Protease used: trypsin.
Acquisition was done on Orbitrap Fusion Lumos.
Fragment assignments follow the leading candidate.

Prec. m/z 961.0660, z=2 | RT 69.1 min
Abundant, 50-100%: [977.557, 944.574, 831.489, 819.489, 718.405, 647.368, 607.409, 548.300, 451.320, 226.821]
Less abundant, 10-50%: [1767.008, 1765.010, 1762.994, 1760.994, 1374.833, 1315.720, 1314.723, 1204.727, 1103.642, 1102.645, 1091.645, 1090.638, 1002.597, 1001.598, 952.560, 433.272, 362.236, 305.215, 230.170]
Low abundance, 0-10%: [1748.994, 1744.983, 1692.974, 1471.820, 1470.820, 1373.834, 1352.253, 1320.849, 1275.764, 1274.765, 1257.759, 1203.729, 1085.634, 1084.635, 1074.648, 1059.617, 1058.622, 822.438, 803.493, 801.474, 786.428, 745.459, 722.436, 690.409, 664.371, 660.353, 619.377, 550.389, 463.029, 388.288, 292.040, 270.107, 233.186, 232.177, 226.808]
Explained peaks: 270.107 = internal-PDG, 305.215 = intact tag, 362.236 = b1, 433.272 = b2, 451.320 = y1, 548.300 = b3, 550.389 = y2, 607.409 = y3, 619.377 = a4, 647.368 = b4, 690.409 = a5, 718.405 = b5, 722.436 = y4, 801.474 = y5-H2O, 803.493 = a6, 819.489 = y5, 831.489 = b6, 944.574 = b7, 952.560 = parent-NH3²⁺, 977.557 = y7, 1001.598 = b8, 1074.648 = a9, 1084.635 = b9-H2O, 1090.638 = y8, 1102.645 = b9, 1103.642 = b9 M+1, 1203.729 = y9, 1274.765 = y10, 1275.764 = y10 M+1, 1314.723 = b11, 1315.720 = b11 M+1, 1373.834 = y11, 1470.820 = b13, 1471.820 = y12-NH3
Top hit: [TMTpro]-GADVALIGTPDGVK[TMTpro] (confidence 0.99)
Modified residues: a TMTpro tag on the N-terminus and a TMTpro tag on K14
Chemical formula: C73[13C]14H147N17[15N]4O26
Error: -0.1 ppm
Intensity explained: 74%
Cleavages seen: 13 of 13
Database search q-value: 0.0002